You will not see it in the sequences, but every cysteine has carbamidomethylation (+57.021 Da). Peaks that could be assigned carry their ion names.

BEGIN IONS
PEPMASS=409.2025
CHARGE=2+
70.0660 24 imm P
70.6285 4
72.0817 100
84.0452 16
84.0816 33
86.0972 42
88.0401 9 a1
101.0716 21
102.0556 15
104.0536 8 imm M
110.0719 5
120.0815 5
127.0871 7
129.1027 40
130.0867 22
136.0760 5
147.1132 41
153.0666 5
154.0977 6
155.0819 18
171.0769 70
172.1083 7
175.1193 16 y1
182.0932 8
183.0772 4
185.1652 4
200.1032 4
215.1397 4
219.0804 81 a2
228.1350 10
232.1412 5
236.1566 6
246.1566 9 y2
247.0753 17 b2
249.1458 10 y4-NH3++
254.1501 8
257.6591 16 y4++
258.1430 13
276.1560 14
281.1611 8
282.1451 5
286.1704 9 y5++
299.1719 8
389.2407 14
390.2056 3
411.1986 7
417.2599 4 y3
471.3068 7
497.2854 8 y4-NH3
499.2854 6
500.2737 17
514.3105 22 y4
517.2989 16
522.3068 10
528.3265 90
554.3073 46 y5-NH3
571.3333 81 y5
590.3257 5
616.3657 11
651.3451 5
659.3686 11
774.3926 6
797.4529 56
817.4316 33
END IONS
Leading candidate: DMGPK(carb)AR (confidence 0.90)
Modifications: carbamylation on K5
Chemical formula: C32H56N12O11S
Monoisotopic mass: 816.3912 Da
Error: -0.9 ppm
Matched intensity: 29%
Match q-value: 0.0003
From protein: Catalase-peroxidase (katG, A0A7H8UBD6)
Protein positions: 415-421
Protein's organism: Enterobacter cloacae

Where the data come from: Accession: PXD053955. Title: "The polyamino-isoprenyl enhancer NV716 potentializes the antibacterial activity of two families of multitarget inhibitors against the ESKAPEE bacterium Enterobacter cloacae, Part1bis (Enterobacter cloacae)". Species sampled: Enterobacter cloacae. Sample details: strain: ATCC 23355; material: cell lysate; extract: streptavidin enrichment of click-labelled proteins. Enzyme: trypsin. The mass spectrometer was Q Exactive Plus. The software merged each recognised isotope cluster into one peak at charge 1.